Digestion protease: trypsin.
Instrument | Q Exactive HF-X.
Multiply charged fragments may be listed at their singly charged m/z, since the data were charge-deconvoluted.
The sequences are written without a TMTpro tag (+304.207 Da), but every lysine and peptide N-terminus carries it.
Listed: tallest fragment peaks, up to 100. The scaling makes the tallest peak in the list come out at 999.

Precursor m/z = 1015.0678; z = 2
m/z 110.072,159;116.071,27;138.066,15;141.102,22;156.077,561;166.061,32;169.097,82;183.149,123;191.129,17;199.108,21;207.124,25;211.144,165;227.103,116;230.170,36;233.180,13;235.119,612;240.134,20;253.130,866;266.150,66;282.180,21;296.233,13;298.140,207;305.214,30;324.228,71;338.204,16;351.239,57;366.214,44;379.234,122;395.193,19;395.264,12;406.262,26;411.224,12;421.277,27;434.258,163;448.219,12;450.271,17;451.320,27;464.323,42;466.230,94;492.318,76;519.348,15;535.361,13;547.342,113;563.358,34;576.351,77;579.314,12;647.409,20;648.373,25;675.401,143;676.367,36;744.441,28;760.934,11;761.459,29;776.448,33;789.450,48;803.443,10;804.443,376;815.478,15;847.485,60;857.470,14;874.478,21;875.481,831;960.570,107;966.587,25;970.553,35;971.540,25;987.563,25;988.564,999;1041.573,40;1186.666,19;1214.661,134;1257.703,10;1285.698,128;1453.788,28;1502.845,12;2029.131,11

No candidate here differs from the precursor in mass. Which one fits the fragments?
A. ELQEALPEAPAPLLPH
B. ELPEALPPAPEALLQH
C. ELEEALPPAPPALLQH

A, peptide ELQEALPEAPAPLLPH.

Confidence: almost certain
Peak identities:
| m/z | ion |
|---|---|
| 988.564 | b6 |
| 253.130 | y2 |
| 875.481 | b5 |
| 235.119 | y2-H2O |
| 156.077 | y1 |
| 804.443 | b4 |
| 298.140 | int PEA |
| 211.144 | int LP |
| 434.258 | b1 |
| 110.072 | imm. H |
| 675.401 | b3 |
| 1214.661 | b8 |
| 1285.698 | b9 |
| 183.149 | int LP-CO |
| 379.234 | int PAPL |
| 227.103 | int PE |
| 547.342 | b2 |
| 960.570 | a6 |
| 466.230 | int PEAPA |
| 169.097 | int AP |
| 576.351 | y5 |
| 492.318 | int PAPLL |
| 324.228 | int PLL |
| 266.150 | int PAP |
| 847.485 | a5 |
| 366.214 | y3 |
| 1041.573 | y10 |
| 970.553 | b6-H2O |
| 776.448 | a4 |
| 305.214 | tag ion |
| 744.441 | y7 |
| 1453.788 | b11 |
| 406.262 | a1 |
| 971.540 | b6-NH3 |
| 141.102 | int AP-CO |
| 282.180 | int ALP |
| 199.108 | int PE-CO |
| 240.134 | int APA |
| 647.409 | a3 |
| 395.193 | int PEAP |
| 1186.666 | a8 |
| 815.478 | y8 |
| 138.066 | y1-H2O |
| 519.348 | a2 |
| 857.470 | b5-H2O |
| 395.264 | int APLL |
| 411.224 | int EALP |
| 2029.131 | parent |
| 1257.703 | a9 |